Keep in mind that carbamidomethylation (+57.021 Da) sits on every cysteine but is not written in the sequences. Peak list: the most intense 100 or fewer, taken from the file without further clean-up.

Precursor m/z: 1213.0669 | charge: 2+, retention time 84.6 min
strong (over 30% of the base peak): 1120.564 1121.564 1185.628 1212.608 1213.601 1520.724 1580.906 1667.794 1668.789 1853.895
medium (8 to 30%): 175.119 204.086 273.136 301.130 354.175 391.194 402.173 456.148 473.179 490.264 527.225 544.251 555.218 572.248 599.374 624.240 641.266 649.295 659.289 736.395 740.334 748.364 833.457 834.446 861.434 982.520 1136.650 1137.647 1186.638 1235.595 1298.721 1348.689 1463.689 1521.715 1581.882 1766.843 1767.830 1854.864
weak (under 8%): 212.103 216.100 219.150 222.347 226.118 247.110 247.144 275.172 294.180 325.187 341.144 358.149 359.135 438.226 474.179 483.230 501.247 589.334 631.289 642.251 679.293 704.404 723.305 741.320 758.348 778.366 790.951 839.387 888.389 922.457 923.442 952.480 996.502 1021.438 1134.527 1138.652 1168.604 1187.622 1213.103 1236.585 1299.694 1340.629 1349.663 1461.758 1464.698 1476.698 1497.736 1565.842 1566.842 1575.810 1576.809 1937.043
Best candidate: NWGDVSVFGDLDPTGEFVVS[Formyl]TR (0.65) / NWGDVSVFGDLDPTGEFVVST[Formyl]R (0.25)
From protein: arginine kinase (PSYICH_LOCUS4145, A0A9P0CNS8)
Location: 103-124
Annotation (top candidate):
175.119 y1
219.150 internal VF-28
247.144 internal VF
273.136 a2
301.130 b2
358.149 b3
359.135 internal WGD
391.194 y3
456.148 b4-17
473.179 b4
474.179 b4 iso1
490.264 y4
544.251 a5
555.218 b5-17
572.248 b5
589.334 y5
641.266 b6-18
642.251 b6-17
659.289 b6
736.395 y6
740.334 b7-18
741.320 b7-17
758.348 b7
888.389 b8-17
922.457 y8
1120.564 y10
1121.564 y10 iso1
1235.595 y11
1348.689 y12
1463.689 y13
1464.698 y13 iso1
1520.724 y14
1521.715 y14 iso1
1667.794 y15
1668.789 y15 iso1
1766.843 y16
1853.895 y17

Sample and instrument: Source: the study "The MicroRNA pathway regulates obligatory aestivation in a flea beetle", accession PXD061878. Sample from Psylliodes chrysocephalus. The sample was digested using trypsin. The mass spectrometer used was Q Exactive, with HCD as the fragmentation method.